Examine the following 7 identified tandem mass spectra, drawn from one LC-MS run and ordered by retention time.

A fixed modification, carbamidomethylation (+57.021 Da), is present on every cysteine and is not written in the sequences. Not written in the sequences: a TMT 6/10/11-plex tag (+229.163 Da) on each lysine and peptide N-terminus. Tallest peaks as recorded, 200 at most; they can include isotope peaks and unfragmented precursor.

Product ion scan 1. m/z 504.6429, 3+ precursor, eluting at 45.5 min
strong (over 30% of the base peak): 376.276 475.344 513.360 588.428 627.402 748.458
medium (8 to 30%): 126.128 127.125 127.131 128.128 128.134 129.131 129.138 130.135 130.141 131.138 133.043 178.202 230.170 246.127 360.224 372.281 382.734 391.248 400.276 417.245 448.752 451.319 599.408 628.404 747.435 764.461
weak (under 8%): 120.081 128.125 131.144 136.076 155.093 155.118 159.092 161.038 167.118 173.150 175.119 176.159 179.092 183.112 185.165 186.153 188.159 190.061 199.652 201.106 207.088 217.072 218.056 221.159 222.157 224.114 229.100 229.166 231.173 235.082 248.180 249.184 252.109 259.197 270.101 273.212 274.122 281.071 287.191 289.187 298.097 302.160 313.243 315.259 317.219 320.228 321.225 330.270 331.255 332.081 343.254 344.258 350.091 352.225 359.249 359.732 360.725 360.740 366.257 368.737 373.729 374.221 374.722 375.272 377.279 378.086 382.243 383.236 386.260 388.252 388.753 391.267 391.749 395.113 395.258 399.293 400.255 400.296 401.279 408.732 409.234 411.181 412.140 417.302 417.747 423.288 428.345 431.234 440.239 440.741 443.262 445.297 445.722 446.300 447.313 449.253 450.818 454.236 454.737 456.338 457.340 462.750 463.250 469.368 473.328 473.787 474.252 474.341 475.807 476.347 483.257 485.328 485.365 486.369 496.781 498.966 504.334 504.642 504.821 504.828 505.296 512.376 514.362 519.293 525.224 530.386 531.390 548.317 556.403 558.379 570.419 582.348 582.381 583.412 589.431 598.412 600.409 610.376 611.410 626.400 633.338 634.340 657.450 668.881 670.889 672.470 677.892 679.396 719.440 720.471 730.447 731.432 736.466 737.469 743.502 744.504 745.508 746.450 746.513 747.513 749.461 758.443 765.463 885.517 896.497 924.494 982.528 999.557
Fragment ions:
* 376.276 = y1 +K
* 475.344 = y2 +V
* 588.428 = y3 +I
* 748.458 = y4 +C
* 885.517 = y5 +H
* 443.262 = y5(2+)
* 999.557 = y6 +N
* 287.191 = b1 +G
* 400.276 = b2 +L
* 513.360 = b3 +I
* 627.402 = b4 +N
* 764.461 = b5 +H
* 382.734 = b5(2+)
* 924.494 = b6 +C
* 462.750 = b6(2+)
* 519.293 = b7(2+) +I
* 359.249 = y1-17
* 570.419 = y3-18
* 730.447 = y4-18
* 731.432 = y4-17
* 982.528 = y6-17
* 548.317 = y7-17(2+)
* 610.376 = b4-17
* 746.450 = b5-18
* 747.435 = b5-17
* 373.729 = b5-18(2+)
* 374.221 = b5-17(2+)
* 454.236 = b6-17(2+)
* 259.197 = a1
* 372.281 = a2
* 485.365 = a3
* 599.408 = a4
* 736.466 = a5
* 896.497 = a6
* 498.966 = prec-17(3+)
* 504.642 = prec(3+)
* 224.114 = internal NH-28
* 246.127 = internal CI-28
* 252.109 = internal NH
* 270.101 = internal HC-28
* 274.122 = internal CI
* 298.097 = internal HC
* 411.181 = internal HCI
* 412.140 = internal NHC
* 525.224 = internal INHC
* 133.043 = C(cam) immonium
* 230.170 = cleaved tag
* 126.128 = reporter ion
* 127.125 = reporter ion
* 127.131 = reporter ion
* 128.125 = reporter ion
* 128.128 = reporter ion
* 128.134 = reporter ion
* 129.131 = reporter ion
* 129.138 = reporter ion
* 130.135 = reporter ion
* 130.141 = reporter ion
* 131.138 = reporter ion
* 131.144 = reporter ion
* 231.173 = cleaved tag+i
* 374.722 = b5-17(2+)+i
* 377.279 = y1+i
* 383.236 = b5(2+)+i
* 401.279 = b2+i
* 454.737 = b6-17(2+)+i
* 463.250 = b6(2+)+i
* 476.347 = y2+i
* 486.369 = a3+i
* 514.362 = b3+i
* 589.431 = y3+i
* 600.409 = a4+i
* 628.404 = b4+i
* 737.469 = a5+i
* 749.461 = y4+i
* 765.463 = b5+i
Interpretation: GLINHCIVK - 0.99
Source protein: Protein Z-dependent protease inhibitor (Serpina10, Q8R121)

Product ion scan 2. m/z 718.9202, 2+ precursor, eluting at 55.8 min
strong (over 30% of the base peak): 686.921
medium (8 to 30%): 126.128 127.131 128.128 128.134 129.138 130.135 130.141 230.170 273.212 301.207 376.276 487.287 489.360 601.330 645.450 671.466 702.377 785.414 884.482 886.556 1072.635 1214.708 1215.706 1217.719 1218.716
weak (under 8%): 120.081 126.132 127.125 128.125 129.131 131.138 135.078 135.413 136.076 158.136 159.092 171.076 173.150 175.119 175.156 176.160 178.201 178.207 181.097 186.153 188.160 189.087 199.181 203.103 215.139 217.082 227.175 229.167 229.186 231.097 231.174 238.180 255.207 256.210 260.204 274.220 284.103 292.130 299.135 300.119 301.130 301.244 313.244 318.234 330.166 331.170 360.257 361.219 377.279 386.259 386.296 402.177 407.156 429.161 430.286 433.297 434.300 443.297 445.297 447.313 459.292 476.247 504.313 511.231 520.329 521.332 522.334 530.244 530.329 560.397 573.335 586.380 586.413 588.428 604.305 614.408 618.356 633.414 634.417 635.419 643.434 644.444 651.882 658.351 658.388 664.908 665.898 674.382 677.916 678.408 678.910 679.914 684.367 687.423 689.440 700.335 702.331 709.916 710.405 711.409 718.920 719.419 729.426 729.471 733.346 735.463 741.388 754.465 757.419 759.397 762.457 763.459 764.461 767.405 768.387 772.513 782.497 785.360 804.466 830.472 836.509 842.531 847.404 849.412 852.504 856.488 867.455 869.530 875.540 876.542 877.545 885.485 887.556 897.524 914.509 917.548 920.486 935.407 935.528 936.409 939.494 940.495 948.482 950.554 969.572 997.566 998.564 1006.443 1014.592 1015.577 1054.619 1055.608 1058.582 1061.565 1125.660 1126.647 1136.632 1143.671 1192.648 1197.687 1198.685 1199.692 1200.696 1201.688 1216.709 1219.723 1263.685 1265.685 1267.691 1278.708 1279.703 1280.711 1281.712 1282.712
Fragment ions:
* 376.276 = y1 +K
* 489.360 = y2 +L
* 588.428 = y3 +V
* 735.463 = y4 +M[+15.9949]
* 836.509 = y5 +T
* 950.554 = y6 +N
* 1136.632 = y7 +W
* 301.207 = b1 +A
* 487.287 = b2 +W
* 601.330 = b3 +N
* 702.377 = b4 +T
* 849.412 = b5 +M[+15.9949]
* 948.482 = b6 +V
* 1061.565 = b7 +L
* 671.466 = y4-64
* 772.513 = y5-64
* 886.556 = y6-64
* 1072.635 = y7-64
* 684.367 = b4-18
* 785.414 = b5-64
* 884.482 = b6-64
* 997.566 = b7-64
* 273.212 = a1
* 459.292 = a2
* 573.335 = a3
* 674.382 = a4
* 920.486 = a6
* 686.921 = prec-64(2+)
* 709.916 = prec-18(2+)
* 710.405 = prec-17(2+)
* 718.920 = prec(2+)
* 402.177 = internal WNT
* 159.092 = W immonium
* 230.170 = cleaved tag
* 126.128 = reporter ion
* 126.132 = reporter ion
* 127.125 = reporter ion
* 127.131 = reporter ion
* 128.125 = reporter ion
* 128.128 = reporter ion
* 128.134 = reporter ion
* 129.131 = reporter ion
* 129.138 = reporter ion
* 130.135 = reporter ion
* 130.141 = reporter ion
* 131.138 = reporter ion
* 231.174 = cleaved tag+i
* 377.279 = y1+i
* 687.423 = prec-64(2+)+i
* 719.419 = prec(2+)+i
* 885.485 = b6-64+i
* 887.556 = y6-64+i
* 998.564 = b7-64+i
Interpretation: AWNTM[+15.9949]VLK - 0.99
Source protein: Glycogen phosphorylase, liver form (Pygl, Q9ET01)

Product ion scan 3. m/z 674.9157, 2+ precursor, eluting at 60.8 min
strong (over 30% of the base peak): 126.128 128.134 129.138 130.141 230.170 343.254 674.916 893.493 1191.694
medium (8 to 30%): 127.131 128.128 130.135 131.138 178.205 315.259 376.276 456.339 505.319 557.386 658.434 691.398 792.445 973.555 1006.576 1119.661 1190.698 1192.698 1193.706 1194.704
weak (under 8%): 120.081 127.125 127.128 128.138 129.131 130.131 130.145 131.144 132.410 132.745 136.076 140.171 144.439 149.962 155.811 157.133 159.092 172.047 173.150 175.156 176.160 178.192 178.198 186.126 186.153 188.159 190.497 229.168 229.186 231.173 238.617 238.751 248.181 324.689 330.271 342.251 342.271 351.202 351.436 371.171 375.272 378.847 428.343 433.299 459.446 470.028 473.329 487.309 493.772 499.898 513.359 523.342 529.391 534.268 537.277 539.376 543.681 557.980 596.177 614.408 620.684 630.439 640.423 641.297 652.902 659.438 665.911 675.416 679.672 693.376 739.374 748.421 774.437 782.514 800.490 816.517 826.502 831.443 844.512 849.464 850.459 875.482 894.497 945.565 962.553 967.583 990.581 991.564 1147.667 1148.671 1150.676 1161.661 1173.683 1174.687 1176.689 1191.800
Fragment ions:
* 376.276 = y1 +K
* 505.319 = y2 +E
* 691.398 = y3 +W
* 792.445 = y4 +T
* 893.493 = y5 +T
* 1006.576 = y6 +I
* 343.254 = b1 +L
* 456.339 = b2 +I
* 557.386 = b3 +T
* 658.434 = b4 +T
* 844.512 = b5 +W
* 973.555 = b6 +E
* 487.309 = y2-18
* 774.437 = y4-18
* 875.482 = y5-18
* 539.376 = b3-18
* 640.423 = b4-18
* 826.502 = b5-18
* 315.259 = a1
* 428.343 = a2
* 529.391 = a3
* 630.439 = a4
* 816.517 = a5
* 945.565 = a6
* 665.911 = prec-18(2+)
* 674.916 = prec(2+)
* 159.092 = W immonium
* 230.170 = cleaved tag
* 126.128 = reporter ion
* 127.125 = reporter ion
* 127.128 = reporter ion
* 127.131 = reporter ion
* 128.128 = reporter ion
* 128.134 = reporter ion
* 128.138 = reporter ion
* 129.131 = reporter ion
* 129.138 = reporter ion
* 130.131 = reporter ion
* 130.135 = reporter ion
* 130.141 = reporter ion
* 130.145 = reporter ion
* 131.138 = reporter ion
* 131.144 = reporter ion
* 231.173 = cleaved tag+i
* 659.438 = b4+i
* 675.416 = prec(2+)+i
* 894.497 = y5+i
Interpretation: LITTWEK - 0.99
Source protein: Transmembrane protein 19 (Tmem19, Q91W52)

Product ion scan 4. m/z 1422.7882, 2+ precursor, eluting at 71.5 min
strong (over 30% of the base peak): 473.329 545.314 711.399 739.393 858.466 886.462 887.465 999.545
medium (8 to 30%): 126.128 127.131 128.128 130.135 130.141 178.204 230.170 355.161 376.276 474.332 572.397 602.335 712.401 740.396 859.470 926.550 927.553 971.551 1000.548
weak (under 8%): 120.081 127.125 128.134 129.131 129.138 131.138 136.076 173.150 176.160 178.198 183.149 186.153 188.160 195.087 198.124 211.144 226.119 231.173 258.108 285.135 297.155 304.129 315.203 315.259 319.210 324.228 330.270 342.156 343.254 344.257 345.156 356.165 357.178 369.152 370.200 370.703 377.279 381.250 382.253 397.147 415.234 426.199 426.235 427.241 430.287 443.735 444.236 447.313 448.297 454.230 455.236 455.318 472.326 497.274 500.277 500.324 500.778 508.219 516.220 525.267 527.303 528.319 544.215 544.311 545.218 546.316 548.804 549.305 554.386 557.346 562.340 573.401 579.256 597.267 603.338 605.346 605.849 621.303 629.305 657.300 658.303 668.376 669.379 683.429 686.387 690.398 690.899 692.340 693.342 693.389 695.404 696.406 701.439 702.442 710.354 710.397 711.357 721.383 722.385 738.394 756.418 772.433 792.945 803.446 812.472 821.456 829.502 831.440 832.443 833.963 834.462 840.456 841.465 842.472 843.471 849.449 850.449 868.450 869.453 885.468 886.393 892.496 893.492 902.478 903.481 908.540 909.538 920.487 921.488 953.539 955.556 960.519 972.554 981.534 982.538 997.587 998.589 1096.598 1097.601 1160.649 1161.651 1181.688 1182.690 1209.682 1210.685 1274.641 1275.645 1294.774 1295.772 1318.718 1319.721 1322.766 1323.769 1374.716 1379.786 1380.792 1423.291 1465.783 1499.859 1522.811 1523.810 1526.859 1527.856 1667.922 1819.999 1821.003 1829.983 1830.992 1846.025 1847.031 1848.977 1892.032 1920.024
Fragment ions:
* 376.276 = y1 +K
* 473.329 = y2 +P
* 572.397 = y3 +V
* 701.439 = y4 +E
* 829.502 = y5 +Q
* 926.550 = y6 +P
* 997.587 = y7 +A
* 1160.649 = y8 +Y
* 1318.718 = y10 +GT
* 1465.783 = y11 +F
* 1522.811 = y12 +G
* 1846.025 = y15 +PIL
* 343.254 = b1 +L
* 430.287 = b2 +S
* 545.314 = b3 +D
* 602.335 = b4 +G
* 739.393 = b5 +H
* 886.462 = b6 +F
* 999.545 = b7 +I
* 1096.598 = b8 +P
* 1209.682 = b9 +I
* 1322.766 = b10 +L
* 1379.786 = b11 +G
* 690.398 = b11(2+)
* 1526.859 = b12 +F
* 455.318 = y2-18
* 554.386 = y3-18
* 683.429 = y4-18
* 812.472 = y5-17
* 908.540 = y6-18
* 971.551 = y16-17(2+)
* 527.303 = b3-18
* 721.383 = b5-18
* 868.450 = b6-18
* 981.534 = b7-18
* 833.963 = b14-18(2+)
* 1829.983 = b15-18
* 315.259 = a1
* 711.399 = a5
* 858.466 = a6
* 1181.688 = a9
* 1294.774 = a10
* 183.149 = internal IP-28
* 195.087 = internal GH
* 198.124 = internal PQ-28
* 211.144 = internal IP
* 226.119 = internal PQ
* 258.108 = internal QE
* 285.135 = internal HF
* 297.155 = internal APQ
* 324.228 = internal IPI
* 342.156 = internal GHF
* 355.161 = internal PQE
* 357.178 = internal QEV
* 381.250 = internal PILG
* 397.147 = internal SDGH
* 426.199 = internal APQE
* 454.230 = internal PQEV
* 528.319 = internal PILGF
* 120.081 = F immonium
* 136.076 = Y immonium
* 230.170 = cleaved tag
* 126.128 = reporter ion
* 127.125 = reporter ion
* 127.131 = reporter ion
* 128.128 = reporter ion
* 128.134 = reporter ion
* 129.131 = reporter ion
* 129.138 = reporter ion
* 130.135 = reporter ion
* 130.141 = reporter ion
* 131.138 = reporter ion
* 231.173 = cleaved tag+i
* 344.257 = b1+i
* 356.165 = internal PQE+i
* 377.279 = y1+i
* 382.253 = internal PILG+i
* 455.236 = internal PQEV+i
* 474.332 = y2+i
* 546.316 = b3+i
* 573.401 = y3+i
* 603.338 = b4+i
* 702.442 = y4+i
* 712.401 = a5+i
* 722.385 = b5-18+i
* 740.396 = b5+i
* 859.470 = a6+i
* 869.453 = b6-18+i
* 887.465 = b6+i
* 909.538 = y6-18+i
* 927.553 = y6+i
* 982.538 = b7-18+i
* 998.589 = y7+i
* 1000.548 = b7+i
* 1097.601 = b8+i
* 1161.651 = y8+i
* 1182.690 = a9+i
* 1210.685 = b9+i
* 1295.772 = a10+i
* 1319.721 = y10+i
* 1323.769 = b10+i
* 1523.810 = y12+i
* 1527.856 = b12+i
* 1830.992 = b15-18+i
Interpretation: LSDGHFIPILGFGTYAPQEVPK - 0.99
Source protein: Estradiol 17 beta-dehydrogenase 5 (Akr1c6, P70694)

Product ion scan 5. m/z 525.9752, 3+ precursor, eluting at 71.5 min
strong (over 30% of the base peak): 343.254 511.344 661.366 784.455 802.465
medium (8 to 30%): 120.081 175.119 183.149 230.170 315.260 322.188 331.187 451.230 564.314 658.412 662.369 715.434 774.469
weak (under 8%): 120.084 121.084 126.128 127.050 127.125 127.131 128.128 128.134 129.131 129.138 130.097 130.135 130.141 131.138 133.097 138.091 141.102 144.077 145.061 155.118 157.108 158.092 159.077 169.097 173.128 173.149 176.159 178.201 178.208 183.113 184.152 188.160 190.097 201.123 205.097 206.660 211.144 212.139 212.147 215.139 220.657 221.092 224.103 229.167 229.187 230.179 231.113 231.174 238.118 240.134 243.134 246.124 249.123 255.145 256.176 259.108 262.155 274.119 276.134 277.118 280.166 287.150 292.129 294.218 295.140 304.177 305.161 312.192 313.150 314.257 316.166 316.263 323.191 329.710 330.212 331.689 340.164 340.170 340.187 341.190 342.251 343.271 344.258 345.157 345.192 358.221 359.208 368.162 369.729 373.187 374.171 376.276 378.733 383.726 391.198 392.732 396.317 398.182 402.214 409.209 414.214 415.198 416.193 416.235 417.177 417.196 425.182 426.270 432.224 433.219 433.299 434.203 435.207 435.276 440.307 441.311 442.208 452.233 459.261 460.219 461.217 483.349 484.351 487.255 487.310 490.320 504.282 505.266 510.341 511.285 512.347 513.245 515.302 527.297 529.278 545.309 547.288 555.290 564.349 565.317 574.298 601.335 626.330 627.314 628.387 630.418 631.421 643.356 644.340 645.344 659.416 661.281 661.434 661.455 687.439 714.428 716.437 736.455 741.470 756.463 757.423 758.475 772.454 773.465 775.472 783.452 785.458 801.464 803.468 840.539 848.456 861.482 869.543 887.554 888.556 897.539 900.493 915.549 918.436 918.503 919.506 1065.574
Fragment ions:
* 175.119 = y1 +R
* 322.188 = y2 +F
* 451.230 = y3 +E
* 564.314 = y4 +I
* 661.366 = y5 +P
* 331.187 = y5(2+)
* 861.482 = y7 +SI
* 918.503 = y8 +G
* 1065.574 = y9 +F
* 343.254 = b1 +I
* 440.307 = b2 +P
* 511.344 = b3 +A
* 658.412 = b4 +F
* 715.434 = b5 +G
* 802.465 = b6 +S
* 915.549 = b7 +I
* 157.108 = y1-18
* 158.092 = y1-17
* 304.177 = y2-18
* 305.161 = y2-17
* 433.219 = y3-18
* 434.203 = y3-17
* 547.288 = y4-17
* 643.356 = y5-18
* 644.340 = y5-17
* 757.423 = y6-17
* 900.493 = y8-18
* 784.455 = b6-18
* 897.539 = b7-18
* 315.260 = a1
* 483.349 = a3
* 630.418 = a4
* 687.439 = a5
* 774.469 = a6
* 887.554 = a7
* 127.050 = internal GS-18
* 141.102 = internal PA-28
* 145.061 = internal GS
* 169.097 = internal PA
* 173.128 = internal SI-28
* 183.113 = internal SI-18
* 183.149 = internal IP-28
* 201.123 = internal SI
* 205.097 = internal FG
* 211.144 = internal IP
* 215.139 = internal IE-28
* 243.134 = internal IE
* 249.123 = internal EF-28
* 259.108 = internal EF-18
* 274.119 = internal FGS-18
* 276.134 = internal AFG
* 277.118 = internal EF
* 292.129 = internal FGS
* 316.166 = internal PAF
* 340.187 = internal PIE
* 373.187 = internal PAFG
* 460.219 = internal PAFGS
* 487.255 = internal PIEF
* 120.081 = F immonium
* 230.170 = cleaved tag
* 126.128 = reporter ion
* 127.125 = reporter ion
* 127.131 = reporter ion
* 128.128 = reporter ion
* 128.134 = reporter ion
* 129.131 = reporter ion
* 129.138 = reporter ion
* 130.135 = reporter ion
* 130.141 = reporter ion
* 131.138 = reporter ion
* 121.084 = F immonium+i
* 184.152 = internal IP-28+i
* 212.147 = internal IP+i
* 231.174 = cleaved tag+i
* 316.263 = a1+i
* 323.191 = y2+i
* 331.689 = y5(2+)+i
* 341.190 = internal PIE+i
* 344.258 = b1+i
* 435.207 = y3-17+i
* 441.311 = b2+i
* 452.233 = y3+i
* 484.351 = a3+i
* 512.347 = b3+i
* 565.317 = y4+i
* 631.421 = a4+i
* 645.344 = y5-17+i
* 659.416 = b4+i
* 662.369 = y5+i
* 716.437 = b5+i
* 775.472 = a6+i
* 785.458 = b6-18+i
* 803.468 = b6+i
* 888.556 = a7+i
* 919.506 = y8+i
Interpretation: IPAFGSIPIEFR - 0.99
Source protein: Xanthine dehydrogenase/oxidase (Xdh, Q00519)

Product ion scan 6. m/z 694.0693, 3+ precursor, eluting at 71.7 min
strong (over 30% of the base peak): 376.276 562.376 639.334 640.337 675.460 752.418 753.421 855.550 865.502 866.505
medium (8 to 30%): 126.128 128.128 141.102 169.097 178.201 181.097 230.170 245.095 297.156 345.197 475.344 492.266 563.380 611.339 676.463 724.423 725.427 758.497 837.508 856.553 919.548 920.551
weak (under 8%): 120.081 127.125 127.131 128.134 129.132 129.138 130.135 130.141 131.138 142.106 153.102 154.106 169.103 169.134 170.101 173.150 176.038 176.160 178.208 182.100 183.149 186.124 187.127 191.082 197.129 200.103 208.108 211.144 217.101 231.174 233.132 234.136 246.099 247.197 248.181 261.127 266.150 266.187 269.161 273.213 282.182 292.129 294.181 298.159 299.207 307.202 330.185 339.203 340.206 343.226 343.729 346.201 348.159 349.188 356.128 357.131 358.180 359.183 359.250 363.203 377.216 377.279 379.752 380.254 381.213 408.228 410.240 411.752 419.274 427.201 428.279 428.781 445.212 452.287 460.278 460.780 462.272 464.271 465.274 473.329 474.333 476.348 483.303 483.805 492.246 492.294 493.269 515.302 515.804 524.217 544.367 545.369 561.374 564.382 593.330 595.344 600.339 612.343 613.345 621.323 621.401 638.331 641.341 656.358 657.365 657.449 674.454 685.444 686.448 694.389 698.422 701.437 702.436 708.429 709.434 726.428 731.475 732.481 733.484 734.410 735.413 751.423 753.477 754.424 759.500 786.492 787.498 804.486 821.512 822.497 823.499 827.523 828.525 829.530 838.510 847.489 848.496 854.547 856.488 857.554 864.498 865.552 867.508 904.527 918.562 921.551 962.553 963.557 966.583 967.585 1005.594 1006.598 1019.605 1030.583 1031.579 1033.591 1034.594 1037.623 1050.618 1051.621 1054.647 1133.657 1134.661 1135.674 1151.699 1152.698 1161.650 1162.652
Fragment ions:
* 376.276 = y1 +K
* 475.344 = y2 +V
* 562.376 = y3 +S
* 675.460 = y4 +I
* 822.497 = y5 +M[+15.9949]
* 411.752 = y5(2+)
* 919.548 = y6 +P
* 460.278 = y6(2+)
* 345.197 = b1 +D
* 492.266 = b2 +F
* 639.334 = b3 +F
* 752.418 = b4 +L
* 865.502 = b5 +L
* 962.553 = b6 +P
* 1033.591 = b7 +A
* 1161.650 = b8 +Q
* 359.250 = y1-17
* 544.367 = y3-18
* 657.449 = y4-18
* 758.497 = y5-64
* 804.486 = y5-18
* 379.752 = y5-64(2+)
* 855.550 = y6-64
* 428.279 = y6-64(2+)
* 1030.583 = y7-17
* 515.302 = y7-18(2+)
* 1054.647 = y8-64
* 1151.699 = y9-64
* 621.323 = b3-18
* 734.410 = b4-18
* 847.489 = b5-18
* 464.271 = a2
* 611.339 = a3
* 724.423 = a4
* 837.508 = a5
* 1005.594 = a7
* 1133.657 = a8
* 141.102 = internal PA-28
* 169.097 = internal PA
* 183.149 = internal LP-28
* 200.103 = internal AQ
* 211.144 = internal LP
* 217.101 = internal PM[+15.9949]-28
* 233.132 = internal M[+15.9949]I-28
* 245.095 = internal PM[+15.9949]
* 261.127 = internal M[+15.9949]I
* 282.182 = internal LPA
* 297.156 = internal PAQ
* 348.159 = internal M[+15.9949]IS
* 358.180 = internal PM[+15.9949]I
* 408.228 = internal FFL
* 410.240 = internal LPAQ
* 445.212 = internal PM[+15.9949]IS
* 120.081 = F immonium
* 230.170 = cleaved tag
* 126.128 = reporter ion
* 127.125 = reporter ion
* 127.131 = reporter ion
* 128.128 = reporter ion
* 128.134 = reporter ion
* 129.132 = reporter ion
* 129.138 = reporter ion
* 130.135 = reporter ion
* 130.141 = reporter ion
* 131.138 = reporter ion
* 142.106 = internal PA-28+i
* 170.101 = internal PA+i
* 231.174 = cleaved tag+i
* 234.136 = internal M[+15.9949]I-28+i
* 246.099 = internal PM[+15.9949]+i
* 298.159 = internal PAQ+i
* 346.201 = b1+i
* 359.183 = internal PM[+15.9949]I+i
* 377.279 = y1+i
* 380.254 = y5-64(2+)+i
* 428.781 = y6-64(2+)+i
* 460.780 = y6(2+)+i
* 465.274 = a2+i
* 476.348 = y2+i
* 493.269 = b2+i
* 515.804 = y7-18(2+)+i
* 545.369 = y3-18+i
* 563.380 = y3+i
* 564.382 = y3+2i
* 612.343 = a3+i
* 613.345 = a3+2i
* 640.337 = b3+i
* 641.341 = b3+2i
* 676.463 = y4+i
* 725.427 = a4+i
* 726.428 = a4+2i
* 753.421 = b4+i
* 754.424 = b4+2i
* 759.500 = y5-64+i
* 823.499 = y5+i
* 838.510 = a5+i
* 848.496 = b5-18+i
* 856.553 = y6-64+i
* 857.554 = y6-64+2i
* 866.505 = b5+i
* 867.508 = b5+2i
* 920.551 = y6+i
* 921.551 = y6+2i
* 963.557 = b6+i
* 1006.598 = a7+i
* 1031.579 = y7-17+i
* 1034.594 = b7+i
* 1152.698 = y9-64+i
* 1162.652 = b8+i
Interpretation: DFFLLPAQPM[+15.9949]ISVK - 0.99
Source protein: Kynurenine 3-monooxygenase (Kmo, Q91WN4)

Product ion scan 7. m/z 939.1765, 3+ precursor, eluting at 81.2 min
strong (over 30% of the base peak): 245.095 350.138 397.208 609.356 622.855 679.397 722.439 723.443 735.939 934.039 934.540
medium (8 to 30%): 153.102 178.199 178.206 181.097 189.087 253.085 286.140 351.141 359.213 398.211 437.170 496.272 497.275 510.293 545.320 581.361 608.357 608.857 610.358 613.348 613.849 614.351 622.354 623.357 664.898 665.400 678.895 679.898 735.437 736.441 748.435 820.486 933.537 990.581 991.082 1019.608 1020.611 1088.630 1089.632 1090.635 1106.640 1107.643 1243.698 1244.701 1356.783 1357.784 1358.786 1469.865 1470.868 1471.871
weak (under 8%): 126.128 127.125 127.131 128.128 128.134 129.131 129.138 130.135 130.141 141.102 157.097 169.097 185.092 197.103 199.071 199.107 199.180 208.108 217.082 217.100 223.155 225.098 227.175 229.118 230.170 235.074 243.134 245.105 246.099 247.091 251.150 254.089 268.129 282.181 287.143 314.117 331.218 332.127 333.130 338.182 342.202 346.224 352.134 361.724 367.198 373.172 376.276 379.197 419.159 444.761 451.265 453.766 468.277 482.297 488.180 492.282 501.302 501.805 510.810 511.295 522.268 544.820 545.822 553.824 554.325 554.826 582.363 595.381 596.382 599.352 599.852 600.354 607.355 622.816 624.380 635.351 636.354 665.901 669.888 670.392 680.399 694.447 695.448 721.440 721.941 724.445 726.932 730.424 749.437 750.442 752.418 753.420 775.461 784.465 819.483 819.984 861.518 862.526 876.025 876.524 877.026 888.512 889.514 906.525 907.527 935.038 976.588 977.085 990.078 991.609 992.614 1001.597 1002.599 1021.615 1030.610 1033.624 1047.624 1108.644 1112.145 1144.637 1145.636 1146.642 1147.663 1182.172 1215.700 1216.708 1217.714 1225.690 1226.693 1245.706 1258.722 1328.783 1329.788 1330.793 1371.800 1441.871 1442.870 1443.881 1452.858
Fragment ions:
* 253.085 = y2 +M[+15.9949]S
* 350.138 = y3 +P
* 437.170 = y4 +S
* 359.213 = b1 +E
* 496.272 = b2 +H
* 609.356 = b3 +I
* 722.439 = b4 +L
* 361.724 = b4(2+)
* 906.525 = b6 +PS
* 453.766 = b6(2+)
* 1019.608 = b7 +L
* 1106.640 = b8 +S
* 553.824 = b8(2+)
* 1243.698 = b9 +H
* 622.354 = b9(2+)
* 1356.783 = b10 +L
* 678.895 = b10(2+)
* 1469.865 = b11 +L
* 735.437 = b11(2+)
* 876.025 = b14(2+) +PAL
* 933.537 = b15(2+) +D
* 990.078 = b16(2+) +L
* 189.087 = y2-64
* 235.074 = y2-18
* 286.140 = y3-64
* 332.127 = y3-18
* 373.172 = y4-64
* 419.159 = y4-18
* 888.512 = b6-18
* 444.761 = b6-18(2+)
* 1001.597 = b7-18
* 501.302 = b7-18(2+)
* 1088.630 = b8-18
* 544.820 = b8-18(2+)
* 1225.690 = b9-18
* 613.348 = b9-18(2+)
* 669.888 = b10-18(2+)
* 331.218 = a1
* 468.277 = a2
* 581.361 = a3
* 694.447 = a4
* 991.609 = a7
* 1215.700 = a9
* 1328.783 = a10
* 1441.871 = a11
* 141.102 = internal PA-28
* 157.097 = internal PS-28
* 169.097 = internal PA
* 185.092 = internal PS
* 197.103 = internal SH-28
* 199.180 = internal IL-28
* 217.100 = internal PM[+15.9949]-28
* 223.155 = internal HI-28
* 225.098 = internal SH
* 227.175 = internal IL
* 229.118 = internal LD
* 243.134 = internal LE
* 245.095 = internal PM[+15.9949]
* 251.150 = internal HI
* 282.181 = internal LPA
* 338.182 = internal LSH
* 342.202 = internal LDL
* 397.208 = internal PALD
* 451.265 = internal LSHL
* 510.293 = internal PALDL
* 522.268 = internal PSLSH
* 635.351 = internal PSLSHL
* 230.170 = cleaved tag
* 126.128 = reporter ion
* 127.125 = reporter ion
* 127.131 = reporter ion
* 128.128 = reporter ion
* 128.134 = reporter ion
* 129.131 = reporter ion
* 129.138 = reporter ion
* 130.135 = reporter ion
* 130.141 = reporter ion
* 246.099 = internal PM[+15.9949]+i
* 254.089 = y2+i
* 287.143 = y3-64+i
* 333.130 = y3-18+i
* 351.141 = y3+i
* 398.211 = internal PALD+i
* 497.275 = b2+i
* 501.805 = b7-18(2+)+i
* 511.295 = internal PALDL+i
* 545.320 = b8-18(2+)+i
* 545.822 = b8-18(2+)+2i
* 554.325 = b8(2+)+i
* 554.826 = b8(2+)+2i
* 582.363 = a3+i
* 610.358 = b3+i
* 613.849 = b9-18(2+)+i
* 614.351 = b9-18(2+)+2i
* 622.855 = b9(2+)+i
* 623.357 = b9(2+)+2i
* 636.354 = internal PSLSHL+i
* 695.448 = a4+i
* 723.443 = b4+i
* 724.445 = b4+2i
* 876.524 = b14(2+)+i
* 877.026 = b14(2+)+2i
* 907.527 = b6+i
* 990.581 = b16(2+)+i
* 991.082 = b16(2+)+2i
* 992.614 = a7+i
* 1002.599 = b7-18+i
* 1020.611 = b7+i
* 1021.615 = b7+2i
* 1089.632 = b8-18+i
* 1090.635 = b8-18+2i
* 1107.643 = b8+i
* 1108.644 = b8+2i
* 1216.708 = a9+i
* 1217.714 = a9+2i
* 1226.693 = b9-18+i
* 1244.701 = b9+i
* 1245.706 = b9+2i
* 1329.788 = a10+i
* 1330.793 = a10+2i
* 1357.784 = b10+i
* 1358.786 = b10+2i
* 1442.870 = a11+i
* 1443.881 = a11+2i
Interpretation: EHILPSLSHLLPALDLLEASSPM[+15.9949]S - 0.99
Source protein: Haloacid dehalogenase-like hydrolase domain-containing protein 3 (Hdhd3, Q9CYW4)

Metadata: Source species: Mus musculus. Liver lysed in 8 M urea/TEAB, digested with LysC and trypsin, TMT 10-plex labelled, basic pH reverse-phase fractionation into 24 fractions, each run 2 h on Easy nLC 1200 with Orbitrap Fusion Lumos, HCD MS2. Sample conditions: run type: fraction series; material: liver; genotype: Hlcs floxed; time: 24 h fasted; tmt mix: eGFP-injected control and iCre-injected Hlcs liver knockout; fraction: 12. Proteins were cut into peptides with trypsin. Spectra were recorded on Orbitrap Fusion Lumos using HCD fragmentation.